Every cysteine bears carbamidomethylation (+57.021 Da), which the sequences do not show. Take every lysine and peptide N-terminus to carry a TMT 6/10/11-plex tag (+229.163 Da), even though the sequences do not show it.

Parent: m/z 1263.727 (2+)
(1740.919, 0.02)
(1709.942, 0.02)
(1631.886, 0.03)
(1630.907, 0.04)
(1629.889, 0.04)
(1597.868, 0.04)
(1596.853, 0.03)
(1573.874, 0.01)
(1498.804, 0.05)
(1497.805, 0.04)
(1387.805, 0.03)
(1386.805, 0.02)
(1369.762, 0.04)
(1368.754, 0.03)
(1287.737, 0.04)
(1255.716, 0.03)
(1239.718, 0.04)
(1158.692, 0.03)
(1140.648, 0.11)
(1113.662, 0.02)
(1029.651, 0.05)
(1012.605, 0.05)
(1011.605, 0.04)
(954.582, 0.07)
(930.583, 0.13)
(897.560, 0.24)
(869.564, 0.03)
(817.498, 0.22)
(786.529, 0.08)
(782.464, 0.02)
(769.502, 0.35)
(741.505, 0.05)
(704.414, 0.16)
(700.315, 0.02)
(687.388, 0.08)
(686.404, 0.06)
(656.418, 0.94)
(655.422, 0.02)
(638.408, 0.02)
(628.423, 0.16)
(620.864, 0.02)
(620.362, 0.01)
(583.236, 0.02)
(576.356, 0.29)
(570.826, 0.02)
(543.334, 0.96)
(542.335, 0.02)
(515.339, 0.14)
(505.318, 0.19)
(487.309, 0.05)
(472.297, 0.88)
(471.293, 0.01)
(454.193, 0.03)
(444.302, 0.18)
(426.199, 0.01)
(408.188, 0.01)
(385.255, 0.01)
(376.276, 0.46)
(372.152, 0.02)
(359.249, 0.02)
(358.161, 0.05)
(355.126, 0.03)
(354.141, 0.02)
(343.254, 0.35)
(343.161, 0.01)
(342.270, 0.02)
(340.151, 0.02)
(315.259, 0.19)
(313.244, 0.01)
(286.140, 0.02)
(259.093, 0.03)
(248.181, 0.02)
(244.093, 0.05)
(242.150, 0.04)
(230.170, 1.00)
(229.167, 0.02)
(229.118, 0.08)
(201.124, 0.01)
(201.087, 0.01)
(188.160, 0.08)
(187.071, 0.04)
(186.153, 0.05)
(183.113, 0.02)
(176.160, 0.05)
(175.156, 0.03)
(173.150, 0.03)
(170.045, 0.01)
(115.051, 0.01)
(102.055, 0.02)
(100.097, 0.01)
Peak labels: 376.276 -> y1 +K, 505.318 -> y2 +E, 576.356 -> y3 +A, 704.414 -> y4 +Q, 817.498 -> y5 +L, 930.583 -> y6 +I, 1029.651 -> y7 +V, 1158.692 -> y8 +E, 1287.737 -> y9 +E, 1386.805 -> y10 +V, 1629.889 -> y13 +GGE, 343.254 -> b1 +L, 472.297 -> b2 +E, 543.334 -> b3 +A, 656.418 -> b4 +L, 769.502 -> b5 +L, 897.560 -> b6 +Q, 954.582 -> b7 +G, 1011.605 -> b8 +G, 1140.648 -> b9 +E, 1239.718 -> b10 +V, 1368.754 -> b11 +E, 1497.805 -> b12 +E, 1709.942 -> b14 +VI, 359.249 -> y1-NH3, 487.309 -> y2-H2O, 686.404 -> y4-H2O, 687.388 -> y4-NH3, 1740.919 -> y14-NH3, 638.408 -> b4-H2O, 315.259 -> a1, 444.302 -> a2, 515.339 -> a3, 628.423 -> a4, 741.505 -> a5, 869.564 -> a6, 115.051 -> int(GG), 187.071 -> int(GE), 201.087 -> int(EA), 201.124 -> int(EV-CO), 229.118 -> int(EV), 242.150 -> int(LQ), 244.093 -> int(GGE), 259.093 -> int(EE), 286.140 -> int(GEV), 340.151 -> int(EVE-H2O), 343.161 -> int(GGEV), 358.161 -> int(EVE), 372.152 -> int(QGGE), 102.055 -> imm(E), 230.170 -> intact tag, 1012.605 -> b8+i, 1369.762 -> b11+i, 1387.805 -> y10+i, 1498.804 -> b12+i
Likeliest peptide: LEALLQGGEVEEVILQAEK (very high)
Formula: C107[13C]8H194N24[15N]2O36; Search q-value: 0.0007; Protein match: NADH dehydrogenase [ubiquinone] 1 alpha subcomplex subunit 5 (Ndufa5, Q9CPP6); Residues: 68-86; Taxon: Mus musculus; Neutral mass: 2525.439 Da; Stretches of unproven order: none

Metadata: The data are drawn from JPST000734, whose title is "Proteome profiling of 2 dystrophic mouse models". Source organism: Mus musculus. The sample: strain: C57BL/6 background; material: tibialis anterior muscle; health: mixed: healthy and Duchenne muscular dystrophy models; time: 16 weeks of age; multiplexed genotypes: wild type, mdx, mdx52 (3 mice each); fraction: IEF fraction 19. Digest: trypsin. Data were collected with HCD fragmentation on Q Exactive.